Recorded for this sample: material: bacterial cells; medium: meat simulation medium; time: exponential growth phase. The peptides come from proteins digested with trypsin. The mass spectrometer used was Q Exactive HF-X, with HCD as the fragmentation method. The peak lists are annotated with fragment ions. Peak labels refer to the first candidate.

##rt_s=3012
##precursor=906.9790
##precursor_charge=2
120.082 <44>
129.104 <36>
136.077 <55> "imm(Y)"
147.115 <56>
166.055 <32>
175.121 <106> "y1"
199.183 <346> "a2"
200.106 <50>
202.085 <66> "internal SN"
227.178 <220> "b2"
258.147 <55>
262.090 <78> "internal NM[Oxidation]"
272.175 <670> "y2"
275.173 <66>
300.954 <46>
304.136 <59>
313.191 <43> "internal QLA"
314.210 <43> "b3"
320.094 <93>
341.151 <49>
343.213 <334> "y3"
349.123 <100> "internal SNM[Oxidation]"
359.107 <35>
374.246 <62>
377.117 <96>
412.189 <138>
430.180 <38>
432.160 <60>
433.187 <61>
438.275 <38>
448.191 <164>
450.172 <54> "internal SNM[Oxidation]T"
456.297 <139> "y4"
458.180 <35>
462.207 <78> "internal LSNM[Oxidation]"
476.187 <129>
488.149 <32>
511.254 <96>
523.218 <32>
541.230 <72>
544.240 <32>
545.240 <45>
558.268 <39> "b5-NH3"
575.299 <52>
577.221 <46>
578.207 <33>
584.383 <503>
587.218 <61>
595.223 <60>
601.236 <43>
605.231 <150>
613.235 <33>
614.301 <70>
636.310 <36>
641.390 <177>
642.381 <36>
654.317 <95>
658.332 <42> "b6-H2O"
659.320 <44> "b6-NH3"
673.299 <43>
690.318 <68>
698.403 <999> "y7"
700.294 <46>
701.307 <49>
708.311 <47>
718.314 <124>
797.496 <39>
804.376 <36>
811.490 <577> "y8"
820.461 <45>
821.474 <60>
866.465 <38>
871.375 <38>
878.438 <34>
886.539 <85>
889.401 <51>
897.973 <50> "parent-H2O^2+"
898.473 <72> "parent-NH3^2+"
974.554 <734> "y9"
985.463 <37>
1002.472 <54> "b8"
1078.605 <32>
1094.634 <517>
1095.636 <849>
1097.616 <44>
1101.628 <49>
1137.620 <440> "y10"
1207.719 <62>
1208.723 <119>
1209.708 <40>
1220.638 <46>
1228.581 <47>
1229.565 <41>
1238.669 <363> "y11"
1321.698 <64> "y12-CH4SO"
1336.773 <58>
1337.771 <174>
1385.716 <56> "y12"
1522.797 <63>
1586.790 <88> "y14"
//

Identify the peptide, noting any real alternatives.
ILSNM[Oxidation]TYYLGGQLAPR (confidence 99%)
Likely also present: GDM[Oxidation]GVEIPAENVPLVQK, 2+, precursor 906.47. Ions: y1 147.115, y2 275.173, b3 320.094, y3 374.246, b4 377.117, b5 476.187, y5 584.383, b6 605.231, b7 718.314, y7 797.496, y10 1094.634, y11 1207.719, y12 1336.773